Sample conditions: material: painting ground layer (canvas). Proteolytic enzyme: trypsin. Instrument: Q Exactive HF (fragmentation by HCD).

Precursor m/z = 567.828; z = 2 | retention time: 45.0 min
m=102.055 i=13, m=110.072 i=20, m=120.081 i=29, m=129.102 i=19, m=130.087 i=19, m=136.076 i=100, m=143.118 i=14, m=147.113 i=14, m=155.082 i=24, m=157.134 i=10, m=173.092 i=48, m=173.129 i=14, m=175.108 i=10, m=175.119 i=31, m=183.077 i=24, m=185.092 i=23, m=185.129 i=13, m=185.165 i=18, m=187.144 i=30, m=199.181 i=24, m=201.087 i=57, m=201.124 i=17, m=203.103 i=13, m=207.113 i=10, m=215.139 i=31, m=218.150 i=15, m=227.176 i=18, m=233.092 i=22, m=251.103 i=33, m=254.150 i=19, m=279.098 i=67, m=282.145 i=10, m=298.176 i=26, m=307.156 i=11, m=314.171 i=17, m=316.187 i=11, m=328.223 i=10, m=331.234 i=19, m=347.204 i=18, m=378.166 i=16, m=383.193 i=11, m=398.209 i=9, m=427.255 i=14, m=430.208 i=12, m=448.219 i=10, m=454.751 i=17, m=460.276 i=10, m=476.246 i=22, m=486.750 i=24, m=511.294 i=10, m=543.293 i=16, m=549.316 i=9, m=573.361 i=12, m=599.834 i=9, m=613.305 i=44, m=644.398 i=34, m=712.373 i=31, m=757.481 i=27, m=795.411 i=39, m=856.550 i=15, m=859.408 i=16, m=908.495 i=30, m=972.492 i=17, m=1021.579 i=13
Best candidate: YDVLALELAK (0.65); or YDVLAIELAK (0.35)
Leucine and isoleucine cannot be told apart here.
Measured neutral mass: 1133.641 Da
Explained peaks, assuming the first:
m/z 102.055: immonium E
m/z 129.102: y1-H2O
m/z 130.087: y1-NH3
m/z 136.076: immonium Y
m/z 147.113: y1
m/z 201.124: y2-NH3
m/z 218.150: y2
m/z 251.103: a2
m/z 279.098: b2
m/z 314.171: int ALE
m/z 331.234: y3
m/z 378.166: b3
m/z 427.255: int LALE
m/z 460.276: y4
m/z 573.361: y5
m/z 644.398: y6
m/z 757.481: y7
m/z 856.550: y8
Apparently also in the isolation window: EAVTTLLLM[Oxidation]VHEATR, charge 3, m/z 567.31; its peaks: y1 175.119, b2 201.087, y3 347.204, y4 476.246, y5 613.305, y6 712.373, y7 859.408, y8 972.492